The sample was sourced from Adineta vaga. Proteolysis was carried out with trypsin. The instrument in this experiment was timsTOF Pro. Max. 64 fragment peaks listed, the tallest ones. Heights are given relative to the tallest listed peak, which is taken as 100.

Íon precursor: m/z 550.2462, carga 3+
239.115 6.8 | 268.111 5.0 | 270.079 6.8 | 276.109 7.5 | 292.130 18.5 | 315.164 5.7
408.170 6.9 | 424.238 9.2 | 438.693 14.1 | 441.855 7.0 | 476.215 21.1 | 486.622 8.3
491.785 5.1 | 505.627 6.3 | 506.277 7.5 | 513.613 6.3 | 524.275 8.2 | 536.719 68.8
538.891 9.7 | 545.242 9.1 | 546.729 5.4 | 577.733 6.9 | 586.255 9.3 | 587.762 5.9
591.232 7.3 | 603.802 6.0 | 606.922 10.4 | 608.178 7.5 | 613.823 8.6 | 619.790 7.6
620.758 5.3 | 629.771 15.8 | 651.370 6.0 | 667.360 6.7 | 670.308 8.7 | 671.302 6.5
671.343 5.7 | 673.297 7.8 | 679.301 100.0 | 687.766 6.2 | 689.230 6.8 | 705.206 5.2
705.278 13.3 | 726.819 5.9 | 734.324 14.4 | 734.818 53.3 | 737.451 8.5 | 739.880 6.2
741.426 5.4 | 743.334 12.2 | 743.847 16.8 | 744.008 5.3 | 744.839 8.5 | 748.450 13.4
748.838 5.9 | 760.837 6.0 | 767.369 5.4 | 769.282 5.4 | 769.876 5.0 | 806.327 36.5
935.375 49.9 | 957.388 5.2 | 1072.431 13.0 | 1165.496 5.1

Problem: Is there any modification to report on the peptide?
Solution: Nope.

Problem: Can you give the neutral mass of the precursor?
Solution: Evaluating 3 × (m/z − 1.00728) gives 1647.717 Da.

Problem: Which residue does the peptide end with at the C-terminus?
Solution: R, that is, arginine.

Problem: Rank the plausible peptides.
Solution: YQVSVHETNDGDER - 99%

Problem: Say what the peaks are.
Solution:
- y12 2+, 679.30
- y9 2+, 536.72
- y13-NH3 2+, 734.82
- y8, 935.38
- y7, 806.33
- y4, 476.22
- b2, 292.13
- y11 2+, 629.77
- y13-H2O 2+, 734.32
- y6, 705.28
- y9, 1072.43
- y13 2+, 743.33
- y10 2+, 586.26
- y12-H2O 2+, 670.31
- b12 2+, 673.30
- y5, 591.23
- y10-NH3 2+, 577.73
- int. QVS, 315.16
- y11-H2O 2+, 620.76

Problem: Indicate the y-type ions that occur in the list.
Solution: y4, y5, y6, y7, y8, y9, y10, y11, y12 and y13.

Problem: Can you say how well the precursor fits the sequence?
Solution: A theoretical m/z of 550.2448 puts the error at +2.6 ppm.